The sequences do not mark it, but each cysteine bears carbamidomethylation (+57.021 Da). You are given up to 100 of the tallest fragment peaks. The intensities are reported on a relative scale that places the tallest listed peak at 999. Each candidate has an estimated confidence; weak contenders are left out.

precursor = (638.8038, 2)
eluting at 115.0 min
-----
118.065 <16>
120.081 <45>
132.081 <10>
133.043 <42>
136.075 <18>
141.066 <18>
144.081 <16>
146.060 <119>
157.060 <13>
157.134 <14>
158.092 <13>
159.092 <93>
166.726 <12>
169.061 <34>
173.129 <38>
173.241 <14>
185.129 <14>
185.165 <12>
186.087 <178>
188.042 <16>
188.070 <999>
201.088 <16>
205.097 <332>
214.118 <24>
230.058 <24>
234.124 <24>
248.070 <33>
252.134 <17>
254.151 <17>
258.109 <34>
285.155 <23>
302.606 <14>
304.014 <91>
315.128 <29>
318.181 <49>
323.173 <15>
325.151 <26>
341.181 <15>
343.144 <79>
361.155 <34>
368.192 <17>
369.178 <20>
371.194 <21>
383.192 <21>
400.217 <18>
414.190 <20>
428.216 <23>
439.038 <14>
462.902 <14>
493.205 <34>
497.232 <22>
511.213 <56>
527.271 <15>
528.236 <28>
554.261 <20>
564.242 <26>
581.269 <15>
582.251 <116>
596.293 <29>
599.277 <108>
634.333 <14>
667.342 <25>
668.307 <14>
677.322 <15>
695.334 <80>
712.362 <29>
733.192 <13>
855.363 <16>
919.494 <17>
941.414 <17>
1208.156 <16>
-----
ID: ANVGGEALCSIW [firm]
Precursor mass error: +1.0 ppm; Cleavages seen: 7 of 11; Protein's organism: Helicobacter cinaedi; Order taken from the database: A1-N2, G4-E6, C9-S10
Peaks accounted for: 133.043 imm. C(cam), 158.092 a2, 159.092 imm. W, 169.061 b2-NH3, 186.087 b2, 205.097 y1, 214.118 internal-VGG, 258.109 internal-GEA, 285.155 b3, 315.128 internal-GGEA, 318.181 y2, 325.151 b4-NH3, 343.144 internal-LCS-H2O, 361.155 internal-LCS, 371.194 internal-GEAL, 511.213 b6-NH3, 528.236 b6, 581.269 b7-H2O, 582.251 b7-NH3, 599.277 b7, 695.334 b8-NH3, 712.362 b8, 855.363 b9-NH3, 941.414 b10-H2O

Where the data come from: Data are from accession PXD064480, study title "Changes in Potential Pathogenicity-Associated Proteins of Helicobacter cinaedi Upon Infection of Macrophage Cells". The sample was sourced from Helicobacter cinaedi CCUG 18818 = ATCC BAA-847. Sample details: strain: ATCC BAA-847. Digestion: trypsin. Acquired on Q Exactive HF.